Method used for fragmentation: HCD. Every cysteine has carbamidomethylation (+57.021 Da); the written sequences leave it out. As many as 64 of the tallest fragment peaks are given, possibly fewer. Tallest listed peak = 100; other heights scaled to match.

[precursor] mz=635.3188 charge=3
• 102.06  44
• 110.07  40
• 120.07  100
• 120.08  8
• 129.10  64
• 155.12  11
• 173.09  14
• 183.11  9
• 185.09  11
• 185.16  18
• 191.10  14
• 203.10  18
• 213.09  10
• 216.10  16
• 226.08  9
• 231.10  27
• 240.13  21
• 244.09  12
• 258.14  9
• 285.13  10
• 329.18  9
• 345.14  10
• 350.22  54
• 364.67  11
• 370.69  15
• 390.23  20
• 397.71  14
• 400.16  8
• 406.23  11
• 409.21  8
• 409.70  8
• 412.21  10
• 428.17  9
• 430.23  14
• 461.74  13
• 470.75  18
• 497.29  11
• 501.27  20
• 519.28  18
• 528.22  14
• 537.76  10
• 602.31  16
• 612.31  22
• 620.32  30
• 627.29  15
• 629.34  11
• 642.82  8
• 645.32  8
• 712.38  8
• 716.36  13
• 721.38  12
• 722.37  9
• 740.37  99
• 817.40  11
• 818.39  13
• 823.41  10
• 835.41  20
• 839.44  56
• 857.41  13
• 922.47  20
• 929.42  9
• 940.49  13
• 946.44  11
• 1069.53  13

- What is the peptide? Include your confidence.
  VLHFDQVTENTTEKAAT
Certainty: 99%
Competing matches: none close

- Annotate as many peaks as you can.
  102.06: y1-H2O
110.07: imm(H)
120.07: y1
120.08: imm(F)
173.09: y2-H2O
185.09: internal-TT-H2O
185.16: a2
191.10: y2
203.10: internal-TT
213.09: internal-TE-H2O
216.10: internal-NT
231.10: internal-TE
240.13: internal-EK-H2O
244.09: internal-DQ
258.14: internal-EK
285.13: internal-HF
329.18: internal-QVT
345.14: internal-TEN
350.22: b3
370.69: b6 2+
390.23: y4
400.16: internal-HFD
409.21: y8-H2O 2+
430.23: internal-TEKA
461.74: b8-H2O 2+
470.75: b8 2+
497.29: b4
501.27: y5-H2O
519.28: y5
528.22: internal-HFDQ
602.31: y6-H2O
612.31: b5
620.32: y6
642.82: b11 2+
712.38: a6
722.37: b6-H2O
740.37: b6
817.40: y8-H2O
818.39: y8-NH3
835.41: y8
839.44: b7
922.47: b8-H2O
940.49: b8
946.44: y9-H2O
1069.53: b9

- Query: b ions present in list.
  b3, b4, b5, b6, b7, b8, b9 and b11.

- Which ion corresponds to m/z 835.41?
  The m/z 835.41 peak is y8, meaning the last 8 residues (NTTEKAAT), charge 1+.